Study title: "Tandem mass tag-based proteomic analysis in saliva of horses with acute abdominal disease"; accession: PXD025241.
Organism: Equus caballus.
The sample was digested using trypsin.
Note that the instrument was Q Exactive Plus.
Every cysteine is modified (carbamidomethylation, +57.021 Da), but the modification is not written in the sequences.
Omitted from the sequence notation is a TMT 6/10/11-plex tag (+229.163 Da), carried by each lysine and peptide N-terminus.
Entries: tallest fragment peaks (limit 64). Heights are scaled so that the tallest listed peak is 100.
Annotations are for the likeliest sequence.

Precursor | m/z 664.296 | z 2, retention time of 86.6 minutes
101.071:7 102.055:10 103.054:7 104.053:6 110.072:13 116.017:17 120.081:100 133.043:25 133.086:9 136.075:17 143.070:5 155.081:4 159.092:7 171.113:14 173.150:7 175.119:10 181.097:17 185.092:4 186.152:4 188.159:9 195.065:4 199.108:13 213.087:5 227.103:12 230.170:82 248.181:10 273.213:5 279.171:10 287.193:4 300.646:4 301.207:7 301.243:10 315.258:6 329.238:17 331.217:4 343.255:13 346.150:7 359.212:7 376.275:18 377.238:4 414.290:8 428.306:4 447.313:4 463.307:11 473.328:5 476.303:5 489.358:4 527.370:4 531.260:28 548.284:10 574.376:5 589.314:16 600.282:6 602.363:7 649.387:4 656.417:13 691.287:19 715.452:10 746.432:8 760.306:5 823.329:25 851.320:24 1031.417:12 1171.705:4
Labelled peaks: y2 = 279.171, b1 = 359.212, b3 = 531.260, b4 = 691.287, b5 = 851.320, b7-H2O = 1031.417, a1 = 331.217, a5 = 823.329, imm(E) = 102.055, imm(F) = 120.081, imm(C(cam)) = 133.043, intact tag = 230.170
Peptide call: EGDCCPTFL
ID confidence: 98%
Calculated monoisotopic mass: 1326.5787 Da
Matched intensity: 45%
Bond coverage: 5 of 8
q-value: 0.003
Taxon: Equus caballus
Observed mass: 1326.577 Da
Specificity: one end was not made by the enzyme
Order not shown by the fragments: G2-D3, P6-T7, F8-L9